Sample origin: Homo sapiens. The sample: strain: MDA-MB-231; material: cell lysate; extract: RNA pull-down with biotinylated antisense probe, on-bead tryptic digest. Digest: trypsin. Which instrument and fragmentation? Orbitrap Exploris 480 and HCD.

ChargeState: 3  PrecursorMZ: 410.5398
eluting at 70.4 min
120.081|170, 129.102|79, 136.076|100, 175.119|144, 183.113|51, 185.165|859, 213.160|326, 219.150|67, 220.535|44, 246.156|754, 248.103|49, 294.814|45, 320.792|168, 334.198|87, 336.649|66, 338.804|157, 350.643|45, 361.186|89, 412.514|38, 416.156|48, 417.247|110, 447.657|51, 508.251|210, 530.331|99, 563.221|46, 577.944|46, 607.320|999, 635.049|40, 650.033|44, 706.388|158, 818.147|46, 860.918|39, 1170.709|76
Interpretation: HYDFHILER
ID confidence: 99%
Competing matches: -
PTMs: none | Share of listed intensity explained: 16% | Backbone bonds with an ion: 5 of 8 | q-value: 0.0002 | Protein: R3H domain-containing protein 1 (R3HDM1, Q15032) | Species: Homo sapiens | Observed mass: 1228.598 Da
Fragment ions:
120.081	imm(F)
136.076	imm(Y)
175.119	y(1)
334.198	y(5)++
350.643	b(5)++
416.156	b(3)
417.247	y(3)
530.331	y(4)
563.221	b(4)